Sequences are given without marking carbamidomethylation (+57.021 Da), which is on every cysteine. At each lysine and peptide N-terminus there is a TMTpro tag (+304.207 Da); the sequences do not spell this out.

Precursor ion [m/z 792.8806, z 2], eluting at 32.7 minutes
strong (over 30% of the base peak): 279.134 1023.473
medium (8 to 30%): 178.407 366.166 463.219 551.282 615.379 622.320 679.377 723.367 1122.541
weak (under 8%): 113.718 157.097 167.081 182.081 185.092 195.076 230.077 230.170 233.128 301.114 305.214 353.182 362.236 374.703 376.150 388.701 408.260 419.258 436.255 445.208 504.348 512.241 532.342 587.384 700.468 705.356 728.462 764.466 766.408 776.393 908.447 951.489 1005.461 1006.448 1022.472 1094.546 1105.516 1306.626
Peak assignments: 182.081 = y1+ +Y; 279.134 = y2+ +P; 366.166 = y3+ +S; 463.219 = y4+ +P; 436.255 = b1+ +M; 551.282 = b2+ +D; 622.320 = b3+ +A; 723.367 = b4+ +T; 908.447 = b6+ +AN; 1023.473 = b7+ +D; 1122.541 = b8+ +V; 1306.626 = b10+ +PS; 445.208 = y4-H2O+; 705.356 = b4-H2O+; 776.393 = b5-H2O+; 1005.461 = b7-H2O+; 1006.448 = b7-NH3+; 1105.516 = b8-NH3+; 408.260 = a1+; 1094.546 = a8+; 157.097 = internal PS-CO; 167.081 = internal PS-H2O; 185.092 = internal PS; 230.077 = internal ND; 301.114 = internal AND; 305.214 = tag ion
Shortlist:
  MDATANDVPSPY	near certain, 99%
Chemical formula: C62[13C]7H106N14[15N]2O24S
Calculated mass: 1583.7462 Da
Precursor error: +0.3 ppm
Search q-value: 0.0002
Source protein: Protein disulfide-isomerase A3 (PDIA3, P30101)
Position in protein: 434-445
Neutral mass: 1583.747 Da
Stretches of unproven order: A5-N6

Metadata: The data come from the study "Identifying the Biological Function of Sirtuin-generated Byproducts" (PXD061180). This sample is of Homo sapiens origin. Conditions of this sample: strain: HCT116; material: cell lysate; extract: soluble fraction after 48-58 °C heat gradient; multiplexed treatments: water control, O-acetyl-ADP-ribose, ADP-ribose, nicotinamide, NAD, AMP (1 mM each). For digestion, trypsin was used. Instrument: Orbitrap Fusion Lumos; fragmentation: HCD.